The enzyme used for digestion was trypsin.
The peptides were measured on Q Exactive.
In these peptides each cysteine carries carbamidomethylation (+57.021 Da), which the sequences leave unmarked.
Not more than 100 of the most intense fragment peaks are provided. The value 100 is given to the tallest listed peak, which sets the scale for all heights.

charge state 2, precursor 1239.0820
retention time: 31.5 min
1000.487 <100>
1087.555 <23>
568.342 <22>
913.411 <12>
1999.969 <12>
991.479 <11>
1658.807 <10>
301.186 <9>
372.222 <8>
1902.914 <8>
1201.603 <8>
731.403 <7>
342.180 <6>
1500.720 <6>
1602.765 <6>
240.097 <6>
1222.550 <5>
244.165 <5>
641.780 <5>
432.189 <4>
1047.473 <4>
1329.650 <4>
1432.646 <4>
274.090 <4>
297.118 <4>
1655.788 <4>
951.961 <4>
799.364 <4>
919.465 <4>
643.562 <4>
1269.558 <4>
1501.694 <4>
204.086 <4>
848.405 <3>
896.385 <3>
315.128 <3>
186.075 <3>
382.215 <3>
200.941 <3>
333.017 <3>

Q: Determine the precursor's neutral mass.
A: From (m/z − 1.00728) × 2 we get 2476.149 Da.

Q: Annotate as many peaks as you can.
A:
* 244.165 = y2
* 301.186 = y3
* 372.222 = y4
* 568.342 = y6
* 731.403 = y7
* 919.465 = y9
* 1087.555 = y11
* 1201.603 = y12
* 1329.650 = y13
* 1500.720 = y15
* 1658.807 = y17
* 1902.914 = y19
* 951.961 = y19^2
* 1999.969 = y20
* 1000.487 = y20^2
* 315.128 = b3
* 991.479 = y20-H2O^2
* 240.097 = b2-H2O
* 297.118 = b3-H2O
* 342.180 = int(PPF)

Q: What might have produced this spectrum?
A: EQGYPPFGTGNQNPAGMYPVAGPK (0.99)

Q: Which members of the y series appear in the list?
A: y2, y3, y4, y6, y7, y9, y11, y12, y13, y15, y17, y19 and y20.

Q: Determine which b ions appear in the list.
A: b3.

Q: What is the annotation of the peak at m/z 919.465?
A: The peak at m/z 919.465 is assigned to y9, which represents the last 9 residues (GMYPVAGPK), charge 1+.